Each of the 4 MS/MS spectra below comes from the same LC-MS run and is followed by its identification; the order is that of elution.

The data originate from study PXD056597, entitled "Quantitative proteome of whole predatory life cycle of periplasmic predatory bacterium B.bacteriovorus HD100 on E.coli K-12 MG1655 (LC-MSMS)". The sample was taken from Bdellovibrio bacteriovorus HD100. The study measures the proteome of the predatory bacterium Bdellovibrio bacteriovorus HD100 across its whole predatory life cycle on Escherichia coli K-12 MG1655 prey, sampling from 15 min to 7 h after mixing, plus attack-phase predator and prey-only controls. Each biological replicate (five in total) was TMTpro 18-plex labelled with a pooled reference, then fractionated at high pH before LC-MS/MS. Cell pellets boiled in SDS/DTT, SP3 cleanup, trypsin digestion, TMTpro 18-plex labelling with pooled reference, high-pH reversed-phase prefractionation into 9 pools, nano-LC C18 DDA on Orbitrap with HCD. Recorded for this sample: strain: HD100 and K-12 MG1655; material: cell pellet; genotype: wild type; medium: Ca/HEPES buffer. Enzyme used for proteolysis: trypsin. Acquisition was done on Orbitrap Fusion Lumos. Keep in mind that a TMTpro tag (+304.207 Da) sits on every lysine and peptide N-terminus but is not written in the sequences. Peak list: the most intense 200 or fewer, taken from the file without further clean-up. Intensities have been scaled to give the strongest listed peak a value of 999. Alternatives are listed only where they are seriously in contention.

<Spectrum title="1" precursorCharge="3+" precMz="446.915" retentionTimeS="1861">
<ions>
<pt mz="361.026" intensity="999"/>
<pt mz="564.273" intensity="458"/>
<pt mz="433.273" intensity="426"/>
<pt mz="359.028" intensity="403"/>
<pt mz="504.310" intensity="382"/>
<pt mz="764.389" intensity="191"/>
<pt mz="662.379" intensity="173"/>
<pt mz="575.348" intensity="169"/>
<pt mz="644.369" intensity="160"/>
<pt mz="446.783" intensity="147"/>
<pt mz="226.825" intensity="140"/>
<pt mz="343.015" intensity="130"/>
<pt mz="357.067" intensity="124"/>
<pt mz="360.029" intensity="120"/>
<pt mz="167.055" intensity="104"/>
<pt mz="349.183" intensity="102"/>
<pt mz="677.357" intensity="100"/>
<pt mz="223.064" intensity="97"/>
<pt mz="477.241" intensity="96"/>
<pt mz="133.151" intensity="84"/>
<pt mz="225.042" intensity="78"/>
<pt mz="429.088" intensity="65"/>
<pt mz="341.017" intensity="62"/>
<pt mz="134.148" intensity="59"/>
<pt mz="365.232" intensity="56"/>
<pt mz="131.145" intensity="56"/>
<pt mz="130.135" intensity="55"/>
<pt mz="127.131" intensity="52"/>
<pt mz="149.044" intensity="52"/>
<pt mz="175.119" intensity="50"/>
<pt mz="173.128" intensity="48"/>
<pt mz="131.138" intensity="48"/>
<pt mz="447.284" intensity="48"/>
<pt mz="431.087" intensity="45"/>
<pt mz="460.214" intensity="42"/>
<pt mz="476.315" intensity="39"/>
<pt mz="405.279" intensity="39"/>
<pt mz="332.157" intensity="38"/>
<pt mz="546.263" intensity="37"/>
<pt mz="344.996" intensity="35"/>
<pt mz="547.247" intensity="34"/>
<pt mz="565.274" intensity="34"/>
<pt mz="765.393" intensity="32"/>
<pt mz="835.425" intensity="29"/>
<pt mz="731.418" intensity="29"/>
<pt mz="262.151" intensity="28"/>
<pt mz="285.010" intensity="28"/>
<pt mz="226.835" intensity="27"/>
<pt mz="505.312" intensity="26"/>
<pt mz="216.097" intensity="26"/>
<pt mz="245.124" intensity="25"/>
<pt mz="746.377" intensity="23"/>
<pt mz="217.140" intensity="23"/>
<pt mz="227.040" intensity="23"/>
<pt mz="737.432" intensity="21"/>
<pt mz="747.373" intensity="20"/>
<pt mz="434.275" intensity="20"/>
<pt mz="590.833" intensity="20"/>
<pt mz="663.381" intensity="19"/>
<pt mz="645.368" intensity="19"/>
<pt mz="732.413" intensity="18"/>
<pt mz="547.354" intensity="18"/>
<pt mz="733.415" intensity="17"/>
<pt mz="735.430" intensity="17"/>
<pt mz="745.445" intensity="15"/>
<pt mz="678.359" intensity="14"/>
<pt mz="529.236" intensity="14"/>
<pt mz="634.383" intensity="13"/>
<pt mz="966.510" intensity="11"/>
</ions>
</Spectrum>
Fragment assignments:
* 127.131 = reporter ion
* 130.135 = reporter ion
* 131.138 = reporter ion
* 131.145 = reporter ion
* 133.151 = reporter ion
* 134.148 = reporter ion
* 175.119 = y1
* 216.097 = internal-SQ
* 245.124 = y2-NH3
* 262.151 = y2
* 332.157 = y3-NH3
* 349.183 = y3
* 405.279 = a1
* 433.273 = b1
* 434.275 = b1 iso1
* 460.214 = y4-NH3
* 476.315 = a2
* 477.241 = y4
* 504.310 = b2
* 505.312 = b2 iso1
* 546.263 = y5-H2O
* 547.247 = y5-NH3
* 547.354 = a3
* 564.273 = y5
* 565.274 = y5 iso1
* 575.348 = b3
* 634.383 = a4
* 644.369 = b4-H2O
* 645.368 = b4-H2O iso1
* 662.379 = b4
* 663.381 = b4 iso1
* 677.357 = y6
* 678.359 = y6 iso1
* 746.377 = y7-H2O
* 764.389 = y7
* 765.393 = y7 iso1
* 835.425 = y8
Suggested sequence: QAASLSQSSR 99%
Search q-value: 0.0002 | From protein: Chemotaxis protein (Bd0663, Q6MQ24) | Neutral mass: 1337.723 Da | Order not shown by the fragments: none

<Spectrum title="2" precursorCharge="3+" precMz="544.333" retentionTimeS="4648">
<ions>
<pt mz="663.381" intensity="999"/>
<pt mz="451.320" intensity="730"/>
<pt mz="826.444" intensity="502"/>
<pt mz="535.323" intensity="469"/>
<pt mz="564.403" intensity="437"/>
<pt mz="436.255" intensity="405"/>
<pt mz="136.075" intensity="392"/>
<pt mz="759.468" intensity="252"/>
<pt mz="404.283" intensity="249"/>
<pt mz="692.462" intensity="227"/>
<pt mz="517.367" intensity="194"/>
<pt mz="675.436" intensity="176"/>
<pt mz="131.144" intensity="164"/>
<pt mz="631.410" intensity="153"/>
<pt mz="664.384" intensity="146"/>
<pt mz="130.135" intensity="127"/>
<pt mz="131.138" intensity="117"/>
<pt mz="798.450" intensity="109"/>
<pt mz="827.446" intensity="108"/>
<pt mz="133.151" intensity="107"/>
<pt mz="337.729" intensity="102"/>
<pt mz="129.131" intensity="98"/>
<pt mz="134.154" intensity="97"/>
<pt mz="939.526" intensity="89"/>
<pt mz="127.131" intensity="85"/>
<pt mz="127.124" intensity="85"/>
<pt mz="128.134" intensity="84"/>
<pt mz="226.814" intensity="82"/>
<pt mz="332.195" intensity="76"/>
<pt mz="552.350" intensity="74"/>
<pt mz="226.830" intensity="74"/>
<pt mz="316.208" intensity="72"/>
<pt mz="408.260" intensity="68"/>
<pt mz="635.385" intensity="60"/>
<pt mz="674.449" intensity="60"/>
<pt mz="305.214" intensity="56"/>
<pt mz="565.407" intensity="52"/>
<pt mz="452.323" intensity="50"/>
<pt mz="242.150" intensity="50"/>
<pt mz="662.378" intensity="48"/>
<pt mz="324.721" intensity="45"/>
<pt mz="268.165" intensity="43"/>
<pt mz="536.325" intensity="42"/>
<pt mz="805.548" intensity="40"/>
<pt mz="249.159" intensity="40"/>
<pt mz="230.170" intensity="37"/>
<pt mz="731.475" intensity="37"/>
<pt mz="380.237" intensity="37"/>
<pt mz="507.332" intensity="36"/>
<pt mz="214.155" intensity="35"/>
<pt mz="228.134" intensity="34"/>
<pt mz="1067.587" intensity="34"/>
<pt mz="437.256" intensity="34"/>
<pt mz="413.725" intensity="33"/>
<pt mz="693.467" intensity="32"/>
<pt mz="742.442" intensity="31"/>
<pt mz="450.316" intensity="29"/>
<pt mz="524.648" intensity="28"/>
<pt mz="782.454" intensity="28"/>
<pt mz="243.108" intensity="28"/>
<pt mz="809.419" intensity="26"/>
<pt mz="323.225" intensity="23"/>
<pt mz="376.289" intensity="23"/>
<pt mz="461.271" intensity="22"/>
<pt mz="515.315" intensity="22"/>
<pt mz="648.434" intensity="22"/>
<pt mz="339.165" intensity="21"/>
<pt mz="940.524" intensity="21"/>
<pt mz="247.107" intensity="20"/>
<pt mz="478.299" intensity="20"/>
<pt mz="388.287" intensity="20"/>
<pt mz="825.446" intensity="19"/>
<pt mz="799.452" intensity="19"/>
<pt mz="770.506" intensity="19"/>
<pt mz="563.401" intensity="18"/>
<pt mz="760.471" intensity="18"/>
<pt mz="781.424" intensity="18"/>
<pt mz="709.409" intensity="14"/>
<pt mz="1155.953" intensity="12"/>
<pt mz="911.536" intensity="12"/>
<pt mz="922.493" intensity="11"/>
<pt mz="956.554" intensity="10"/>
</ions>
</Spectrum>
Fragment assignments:
* 127.124 = reporter ion
* 127.131 = reporter ion
* 128.134 = reporter ion
* 129.131 = reporter ion
* 130.135 = reporter ion
* 131.138 = reporter ion
* 131.144 = reporter ion
* 133.151 = reporter ion
* 134.154 = reporter ion
* 136.075 = imm. Y
* 214.155 = internal-LQ-CO
* 228.134 = internal-VQ
* 242.150 = internal-LQ
* 305.214 = intact tag
* 408.260 = a1
* 436.255 = b1
* 437.256 = b1 iso1
* 451.320 = y1
* 452.323 = y1 iso1
* 507.332 = a2
* 535.323 = b2
* 536.325 = b2 iso1
* 564.403 = y2
* 565.407 = y2 iso1
* 635.385 = a3
* 663.381 = b3
* 664.384 = b3 iso1
* 674.449 = y3-H2O
* 675.436 = y3-NH3
* 692.462 = y3
* 693.467 = y3 iso1
* 798.450 = a4
* 799.452 = a4 iso1
* 805.548 = y4
* 809.419 = b4-NH3
* 826.444 = b4
* 827.446 = b4 iso1
* 911.536 = a5
* 922.493 = b5-NH3
* 939.526 = b5
* 940.524 = b5 iso1
* 1067.587 = b6
Suggested sequence: MVQYLQIK 99%
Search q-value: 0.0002 | From protein: Uncharacterized protein (Bd0746, Q6MPU5) | Neutral mass: 1629.977 Da | Order not shown by the fragments: none

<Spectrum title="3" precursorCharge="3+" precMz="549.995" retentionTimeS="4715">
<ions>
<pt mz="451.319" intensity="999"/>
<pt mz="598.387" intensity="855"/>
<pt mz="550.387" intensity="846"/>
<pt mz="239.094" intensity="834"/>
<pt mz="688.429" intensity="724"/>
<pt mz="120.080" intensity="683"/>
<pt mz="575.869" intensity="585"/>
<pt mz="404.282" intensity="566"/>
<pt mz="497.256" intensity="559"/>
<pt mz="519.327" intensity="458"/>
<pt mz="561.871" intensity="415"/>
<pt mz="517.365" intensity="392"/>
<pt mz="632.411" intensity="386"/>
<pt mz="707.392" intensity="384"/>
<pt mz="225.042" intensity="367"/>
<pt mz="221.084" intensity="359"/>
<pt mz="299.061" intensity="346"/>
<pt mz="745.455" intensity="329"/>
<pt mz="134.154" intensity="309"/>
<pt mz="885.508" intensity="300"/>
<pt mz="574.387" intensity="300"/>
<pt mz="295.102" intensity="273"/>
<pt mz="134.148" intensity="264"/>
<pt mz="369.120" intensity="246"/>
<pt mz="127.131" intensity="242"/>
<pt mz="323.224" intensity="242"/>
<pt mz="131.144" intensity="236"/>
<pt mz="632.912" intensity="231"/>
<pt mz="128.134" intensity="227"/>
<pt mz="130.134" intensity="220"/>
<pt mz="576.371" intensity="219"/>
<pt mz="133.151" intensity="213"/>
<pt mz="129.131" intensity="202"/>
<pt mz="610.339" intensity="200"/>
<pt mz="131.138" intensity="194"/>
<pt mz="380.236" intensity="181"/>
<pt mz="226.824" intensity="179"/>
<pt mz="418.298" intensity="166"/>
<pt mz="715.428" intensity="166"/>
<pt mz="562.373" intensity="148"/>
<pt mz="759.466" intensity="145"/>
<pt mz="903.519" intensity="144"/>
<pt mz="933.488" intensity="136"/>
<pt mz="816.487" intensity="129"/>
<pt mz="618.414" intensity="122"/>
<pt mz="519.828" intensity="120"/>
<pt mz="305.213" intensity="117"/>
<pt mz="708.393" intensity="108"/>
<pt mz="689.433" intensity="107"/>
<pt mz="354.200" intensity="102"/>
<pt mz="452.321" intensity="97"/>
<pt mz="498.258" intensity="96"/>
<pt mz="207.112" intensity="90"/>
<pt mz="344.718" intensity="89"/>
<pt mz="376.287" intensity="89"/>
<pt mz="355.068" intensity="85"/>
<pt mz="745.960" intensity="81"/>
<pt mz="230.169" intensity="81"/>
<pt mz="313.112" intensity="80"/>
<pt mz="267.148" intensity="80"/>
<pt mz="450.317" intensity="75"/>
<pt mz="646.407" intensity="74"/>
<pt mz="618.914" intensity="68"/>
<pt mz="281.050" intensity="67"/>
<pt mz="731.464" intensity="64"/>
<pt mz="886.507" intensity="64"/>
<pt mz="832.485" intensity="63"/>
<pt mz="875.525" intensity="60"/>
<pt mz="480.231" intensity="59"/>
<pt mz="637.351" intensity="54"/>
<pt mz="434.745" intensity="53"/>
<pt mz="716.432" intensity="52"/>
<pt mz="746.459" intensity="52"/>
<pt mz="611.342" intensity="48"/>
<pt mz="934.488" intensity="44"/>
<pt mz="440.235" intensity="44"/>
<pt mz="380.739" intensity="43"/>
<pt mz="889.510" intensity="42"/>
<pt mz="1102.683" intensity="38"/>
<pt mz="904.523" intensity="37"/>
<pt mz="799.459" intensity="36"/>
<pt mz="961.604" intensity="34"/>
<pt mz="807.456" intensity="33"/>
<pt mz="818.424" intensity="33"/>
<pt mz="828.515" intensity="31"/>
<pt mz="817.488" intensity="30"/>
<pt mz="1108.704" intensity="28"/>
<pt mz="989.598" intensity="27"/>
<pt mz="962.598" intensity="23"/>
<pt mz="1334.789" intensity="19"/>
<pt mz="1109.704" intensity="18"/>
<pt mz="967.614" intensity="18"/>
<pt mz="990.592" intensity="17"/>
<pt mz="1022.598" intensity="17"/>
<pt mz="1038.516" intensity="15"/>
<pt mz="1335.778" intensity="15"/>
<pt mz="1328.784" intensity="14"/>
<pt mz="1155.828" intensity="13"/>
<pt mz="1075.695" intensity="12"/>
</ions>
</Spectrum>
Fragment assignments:
* 120.080 = imm. F
* 127.131 = reporter ion
* 128.134 = reporter ion
* 129.131 = reporter ion
* 130.134 = reporter ion
* 131.138 = reporter ion
* 131.144 = reporter ion
* 133.151 = reporter ion
* 134.148 = reporter ion
* 134.154 = reporter ion
* 305.213 = intact tag
* 376.287 = a1
* 404.282 = b1
* 451.319 = y1
* 452.321 = y1 iso1
* 517.365 = b2
* 574.387 = b3
* 598.387 = y2
* 688.429 = b4
* 689.433 = b4 iso1
* 745.455 = y3
* 746.459 = y3 iso1
* 759.466 = b5
* 799.459 = b6-NH3
* 816.487 = b6
* 817.488 = b6 iso1
* 832.485 = y4
* 875.525 = a7
* 885.508 = b7-H2O
* 886.507 = b7-H2O iso1
* 889.510 = y5
* 903.519 = b7
* 904.523 = b7 iso1
Suggested sequence: VIGNAGSFFK 99%
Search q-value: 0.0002 | From protein: UDP-N-acetylenolpyruvoylglucosamine reductase (murB, P61433) | Neutral mass: 1646.963 Da | Order not shown by the fragments: none

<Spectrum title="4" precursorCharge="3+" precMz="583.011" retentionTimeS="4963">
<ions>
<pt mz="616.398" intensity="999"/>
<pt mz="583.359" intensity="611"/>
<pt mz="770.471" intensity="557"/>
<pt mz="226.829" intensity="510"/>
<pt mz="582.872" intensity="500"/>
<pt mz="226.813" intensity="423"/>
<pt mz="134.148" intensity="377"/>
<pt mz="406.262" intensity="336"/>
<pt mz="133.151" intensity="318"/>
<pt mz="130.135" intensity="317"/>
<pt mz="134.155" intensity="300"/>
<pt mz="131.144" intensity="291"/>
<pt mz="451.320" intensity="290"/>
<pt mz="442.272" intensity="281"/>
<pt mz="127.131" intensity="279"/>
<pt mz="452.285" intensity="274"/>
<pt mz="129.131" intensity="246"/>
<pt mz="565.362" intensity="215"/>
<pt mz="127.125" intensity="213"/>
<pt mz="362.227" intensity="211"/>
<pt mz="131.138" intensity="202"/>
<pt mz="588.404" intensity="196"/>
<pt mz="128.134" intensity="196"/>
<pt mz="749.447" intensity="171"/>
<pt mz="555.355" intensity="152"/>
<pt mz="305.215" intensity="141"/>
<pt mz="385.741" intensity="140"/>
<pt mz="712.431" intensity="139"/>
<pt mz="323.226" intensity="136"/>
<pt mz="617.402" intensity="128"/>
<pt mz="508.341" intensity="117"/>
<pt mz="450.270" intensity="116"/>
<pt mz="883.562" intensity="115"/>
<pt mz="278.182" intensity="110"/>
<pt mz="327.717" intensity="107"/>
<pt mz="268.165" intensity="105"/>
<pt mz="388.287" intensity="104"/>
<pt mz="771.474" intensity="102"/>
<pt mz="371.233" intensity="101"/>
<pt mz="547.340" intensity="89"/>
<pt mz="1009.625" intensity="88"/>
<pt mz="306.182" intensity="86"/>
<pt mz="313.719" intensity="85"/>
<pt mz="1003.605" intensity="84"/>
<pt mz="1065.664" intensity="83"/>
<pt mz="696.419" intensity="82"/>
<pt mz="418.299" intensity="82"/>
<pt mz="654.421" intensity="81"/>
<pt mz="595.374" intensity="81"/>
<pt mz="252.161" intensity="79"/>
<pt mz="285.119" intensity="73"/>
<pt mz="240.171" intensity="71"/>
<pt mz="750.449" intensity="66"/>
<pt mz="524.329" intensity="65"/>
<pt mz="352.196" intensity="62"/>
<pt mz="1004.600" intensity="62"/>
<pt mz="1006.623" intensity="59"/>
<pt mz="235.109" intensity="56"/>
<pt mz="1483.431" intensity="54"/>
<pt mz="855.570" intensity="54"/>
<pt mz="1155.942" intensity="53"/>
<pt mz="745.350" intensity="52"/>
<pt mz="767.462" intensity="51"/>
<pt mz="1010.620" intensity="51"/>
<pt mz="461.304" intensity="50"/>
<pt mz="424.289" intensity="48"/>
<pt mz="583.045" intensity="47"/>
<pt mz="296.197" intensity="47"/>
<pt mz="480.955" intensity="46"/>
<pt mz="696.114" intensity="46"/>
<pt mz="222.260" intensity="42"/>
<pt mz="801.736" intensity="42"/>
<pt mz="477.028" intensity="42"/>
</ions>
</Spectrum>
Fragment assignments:
* 127.125 = reporter ion
* 127.131 = reporter ion
* 128.134 = reporter ion
* 129.131 = reporter ion
* 130.135 = reporter ion
* 131.138 = reporter ion
* 131.144 = reporter ion
* 133.151 = reporter ion
* 134.148 = reporter ion
* 134.155 = reporter ion
* 278.182 = b2^2
* 305.215 = intact tag
* 327.717 = b3^2
* 362.227 = b4-H2O^2
* 371.233 = b4^2
* 442.272 = b1
* 451.320 = y1
* 555.355 = b2
* 565.362 = y2
* 654.421 = b3
* 712.431 = y3
Suggested sequence: HLVSFFFNK 99%
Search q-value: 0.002 | From protein: Flagellar hook protein FlgE (flgE, Q6MHY9) | Neutral mass: 1746.011 Da | Order not shown by the fragments: none